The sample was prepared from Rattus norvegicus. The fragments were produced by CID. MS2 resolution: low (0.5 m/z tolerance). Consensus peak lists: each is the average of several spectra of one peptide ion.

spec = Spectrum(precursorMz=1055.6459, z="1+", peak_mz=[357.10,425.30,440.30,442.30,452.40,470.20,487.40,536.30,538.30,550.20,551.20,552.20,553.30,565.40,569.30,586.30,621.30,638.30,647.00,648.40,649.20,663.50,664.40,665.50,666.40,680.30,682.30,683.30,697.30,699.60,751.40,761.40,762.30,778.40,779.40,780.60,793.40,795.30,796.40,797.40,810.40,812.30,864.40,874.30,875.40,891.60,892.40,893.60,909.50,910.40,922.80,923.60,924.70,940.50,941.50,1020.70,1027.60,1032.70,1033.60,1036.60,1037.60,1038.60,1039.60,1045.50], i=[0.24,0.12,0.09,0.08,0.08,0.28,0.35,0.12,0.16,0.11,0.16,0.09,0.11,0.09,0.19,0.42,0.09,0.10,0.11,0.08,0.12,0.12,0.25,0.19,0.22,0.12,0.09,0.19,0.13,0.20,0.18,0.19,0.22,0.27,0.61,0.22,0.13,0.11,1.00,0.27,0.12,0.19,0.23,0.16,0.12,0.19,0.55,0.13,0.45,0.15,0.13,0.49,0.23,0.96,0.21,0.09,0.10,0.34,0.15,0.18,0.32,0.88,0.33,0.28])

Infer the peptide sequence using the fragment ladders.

The precursor, m/z 1055.6459 with charge state 1+, has neutral mass 1054.639 Da.

y series | from C-terminus | start H2O + H+ (19.018):
y(n) 487.40: +468.38 = residues not identified by this step
y(n) 586.30: +98.90 = V
y(n) 940.50: +354.20 = residues not identified by this step
Subtract the last y ion from the whole peptide (MH+): 115.15 = D

Series: b; read from: N-terminus; start: a proton (1.007):
b(n) 357.10: +356.09 = residues not identified by this step
b(n) 470.20: +113.10 = L/I
b(n) 569.30: +99.10 = V
b(n) 683.30: +114.00 = N
b(n) 796.40: +113.10 = L/I
b(n) 909.50: +113.10 = L/I
Taking water and the last b ion from MH+ leaves 128.14 = K/Q

Between the cleavages of b 357.10 and y 940.50, by the precursor mass: 240.95 = tentatively K/Q + L/I, order unknown

What the steps support is D[240.95 Da]LVNLL(K/Q); they leave the rest open. Each L may be isoleucine.

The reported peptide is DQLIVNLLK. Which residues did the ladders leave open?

240.95 Da is QL, whose residues add up to 241.143.
Its calculated mass is 1054.639 Da, and the precursor gives 1054.639.

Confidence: very high, 99%
Peak labels:
  487.40 y4
  586.30 y5
  940.50 y8
  357.10 b3
  470.20 b4
  569.30 b5
  683.30 b6
  796.40 b7
  909.50 b8
  923.60 y8-NH3
  551.20 b5-H2O
  778.40 b7-H2O
  779.40 b7-NH3
  1037.60 parent-H2O
  1038.60 parent-NH3
  780.60 b7-NH3 iso1
  797.40 b7 iso1
  910.40 b8 iso1
  924.70 y8-NH3 iso1
  941.50 y8 iso1